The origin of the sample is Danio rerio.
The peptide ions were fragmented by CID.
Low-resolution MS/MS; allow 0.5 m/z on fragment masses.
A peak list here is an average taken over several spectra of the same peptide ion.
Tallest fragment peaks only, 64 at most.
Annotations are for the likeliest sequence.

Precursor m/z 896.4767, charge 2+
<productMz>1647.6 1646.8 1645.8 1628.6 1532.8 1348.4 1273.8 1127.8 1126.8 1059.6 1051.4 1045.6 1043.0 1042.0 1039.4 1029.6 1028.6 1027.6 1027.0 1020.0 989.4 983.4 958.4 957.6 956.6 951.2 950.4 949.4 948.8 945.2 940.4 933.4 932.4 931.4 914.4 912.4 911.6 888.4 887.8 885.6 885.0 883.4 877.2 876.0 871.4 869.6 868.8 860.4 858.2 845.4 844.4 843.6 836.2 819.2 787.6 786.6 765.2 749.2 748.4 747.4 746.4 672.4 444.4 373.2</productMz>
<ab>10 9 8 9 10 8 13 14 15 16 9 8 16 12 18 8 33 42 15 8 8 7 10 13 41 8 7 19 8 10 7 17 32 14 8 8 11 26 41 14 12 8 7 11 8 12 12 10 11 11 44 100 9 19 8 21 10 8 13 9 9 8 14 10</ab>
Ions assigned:
  843.6 y8
  844.4 y8 isotope
  1027.6 y10
  956.6 y9
  887.8 precursor-H2O++
  1028.6 y10 isotope
  932.4 b8-NH3
  786.6 y7
  949.4 b8
  933.4 b8-NH3 isotope
  1126.8 y11
  444.4 y4
  931.4 b8-H2O
  748.4 b6-NH3
  957.6 y9 isotope
  1273.8 y12
  1532.8 b14
  373.2 y3
  765.2 b6
  836.2 b7
  747.4 b6-H2O
  1646.8 b15 isotope
  746.4 y14++
  787.6 y7 isotope
  1645.8 b15
  672.4 y6
  989.4 b9-NH3
  950.4 b8 isotope
Rank 1: WNSMFVALGNDIALIK (prob. 99%)
Modifications: none
Molecular formula: C83H130N20O22S
Backbone bonds with an ion: 12 of 15